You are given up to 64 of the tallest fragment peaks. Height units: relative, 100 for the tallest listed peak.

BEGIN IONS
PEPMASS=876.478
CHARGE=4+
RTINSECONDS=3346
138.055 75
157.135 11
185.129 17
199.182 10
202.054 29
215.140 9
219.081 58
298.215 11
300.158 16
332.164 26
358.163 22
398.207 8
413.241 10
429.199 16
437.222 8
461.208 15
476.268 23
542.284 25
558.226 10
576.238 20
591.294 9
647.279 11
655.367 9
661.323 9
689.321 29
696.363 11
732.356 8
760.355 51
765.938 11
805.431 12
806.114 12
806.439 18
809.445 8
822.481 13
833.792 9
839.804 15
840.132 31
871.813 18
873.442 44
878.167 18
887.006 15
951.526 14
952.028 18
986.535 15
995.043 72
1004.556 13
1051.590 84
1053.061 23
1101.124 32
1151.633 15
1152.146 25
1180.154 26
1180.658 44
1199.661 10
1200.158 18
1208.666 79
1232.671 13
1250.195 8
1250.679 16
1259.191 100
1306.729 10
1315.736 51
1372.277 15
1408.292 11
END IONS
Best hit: AM[+15.9949]LEDIAILTGGTVISEELGLKLDKATIDMLGR
Probability: 99%
Close rivals: none found
Share of listed intensity explained: 80%
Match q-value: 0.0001
Protein: Chaperonin GroEL (groEL, A0A1M6E6S5)
Ion assignments: 476.268 -> y4 | 591.294 -> y5 | 805.431 -> y7 | 1004.556 -> y9 | 1232.671 -> y11 | 765.938 -> y14++ | 822.481 -> y15++ | 887.006 -> y16++ | 951.526 -> y17++ | 995.043 -> y18++ | 1051.590 -> y19++ | 1101.124 -> y20++ | 1151.633 -> y21++ | 1180.154 -> y22++ | 1208.666 -> y23++ | 806.114 -> y23+++ | 1259.191 -> y24++ | 839.804 -> y24+++ | 1315.736 -> y25++ | 1372.277 -> y26++ | 219.081 -> b2 | 332.164 -> b3 | 461.208 -> b4 | 576.238 -> b5 | 689.321 -> b6 | 760.355 -> b7 | 873.442 -> b8 | 986.535 -> b9 | 1199.661 -> y23-H2O++ | 1200.158 -> y23-NH3++ | 1250.195 -> y24-H2O++ | 1250.679 -> y24-NH3++ | 1306.729 -> y25-H2O++ | 558.226 -> b5-H2O | 696.363 -> b7-CH4SO | 809.445 -> b8-CH4SO | 661.323 -> a6 | 157.135 -> internal IA-CO | 185.129 -> internal IA | 215.140 -> internal LT | 298.215 -> internal IAI | 300.158 -> internal DIA | 358.163 -> internal LED | 413.241 -> internal DIAI | 429.199 -> internal EDIA | 840.132 -> y24+++ 13C | 952.028 -> y17++ 13C | 1180.658 -> y22++ 13C

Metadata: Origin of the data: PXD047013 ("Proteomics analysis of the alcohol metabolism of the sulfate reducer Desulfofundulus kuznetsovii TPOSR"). The sample is from Desulfofundulus sp. TPOSR. The sample: strain: TPOSR (DSM 110707); genome: GCF_011393055.1; material: cells; treatment: lactate (20 mM) as electron donor; time: mid-exponential phase. The sample was digested using trypsin. The measurements used Orbitrap Exploris 480 as the mass spectrometer and HCD for fragmentation.